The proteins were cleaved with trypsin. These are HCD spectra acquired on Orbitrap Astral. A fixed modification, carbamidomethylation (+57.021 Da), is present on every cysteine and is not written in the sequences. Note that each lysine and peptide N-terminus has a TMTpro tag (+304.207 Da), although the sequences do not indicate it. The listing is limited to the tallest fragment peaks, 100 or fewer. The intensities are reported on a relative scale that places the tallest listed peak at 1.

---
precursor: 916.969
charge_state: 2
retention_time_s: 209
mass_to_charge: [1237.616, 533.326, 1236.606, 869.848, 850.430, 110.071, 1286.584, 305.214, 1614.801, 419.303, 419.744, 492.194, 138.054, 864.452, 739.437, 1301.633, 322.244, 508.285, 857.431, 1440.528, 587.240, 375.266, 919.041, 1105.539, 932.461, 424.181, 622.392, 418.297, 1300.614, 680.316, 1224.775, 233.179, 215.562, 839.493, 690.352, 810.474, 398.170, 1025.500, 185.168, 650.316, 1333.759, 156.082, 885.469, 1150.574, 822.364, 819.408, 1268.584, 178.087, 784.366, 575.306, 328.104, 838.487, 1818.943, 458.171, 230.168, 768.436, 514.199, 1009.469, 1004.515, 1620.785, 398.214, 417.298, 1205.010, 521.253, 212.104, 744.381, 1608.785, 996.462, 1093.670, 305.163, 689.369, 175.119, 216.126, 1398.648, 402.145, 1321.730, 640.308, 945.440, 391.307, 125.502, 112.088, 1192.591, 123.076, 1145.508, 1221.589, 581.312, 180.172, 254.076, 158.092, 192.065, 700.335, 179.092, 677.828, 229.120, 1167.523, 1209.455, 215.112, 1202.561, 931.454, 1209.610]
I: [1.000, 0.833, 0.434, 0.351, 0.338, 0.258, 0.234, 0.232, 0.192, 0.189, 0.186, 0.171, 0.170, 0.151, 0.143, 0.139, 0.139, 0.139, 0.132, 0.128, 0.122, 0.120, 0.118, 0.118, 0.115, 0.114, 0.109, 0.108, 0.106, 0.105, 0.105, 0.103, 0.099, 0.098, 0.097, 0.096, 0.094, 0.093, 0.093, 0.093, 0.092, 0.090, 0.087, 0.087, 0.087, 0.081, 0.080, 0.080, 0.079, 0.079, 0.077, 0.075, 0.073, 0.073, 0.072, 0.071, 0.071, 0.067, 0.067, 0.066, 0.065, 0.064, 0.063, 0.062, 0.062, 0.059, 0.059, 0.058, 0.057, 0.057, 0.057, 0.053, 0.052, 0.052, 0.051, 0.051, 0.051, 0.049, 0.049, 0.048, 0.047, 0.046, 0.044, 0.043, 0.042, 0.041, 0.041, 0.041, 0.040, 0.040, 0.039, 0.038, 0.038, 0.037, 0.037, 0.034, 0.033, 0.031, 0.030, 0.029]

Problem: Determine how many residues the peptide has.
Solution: 13 residues in total.

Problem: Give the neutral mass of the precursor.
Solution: Taking the proton mass 1.00728 off the m/z and then multiplying by 2 gives 1831.923 Da.

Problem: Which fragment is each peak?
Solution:
  175.119 y(1)
  508.285 y(4)
  784.366 y(6)
  1300.614 y(11)
  418.297 b(1)
  533.326 b(2)
  838.487 b(5)
  158.092 y(1)-17
  215.112 y(2)-17
  1236.606 y(11)-64
  810.474 a(5)
  110.071 imm H
  112.088 imm R-17
  305.214 whole tag

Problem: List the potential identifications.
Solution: IDPHAPNEM(ox)LYGR (98%)

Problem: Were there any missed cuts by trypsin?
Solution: None present.

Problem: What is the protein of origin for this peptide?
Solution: Glutathione S-transferase LANCL1 (LANCL1, O43813), residues 143 to 155.

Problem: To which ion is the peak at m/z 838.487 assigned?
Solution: It is b(5) at m/z 838.487: the first 5 residues (IDPHA), charge 1+.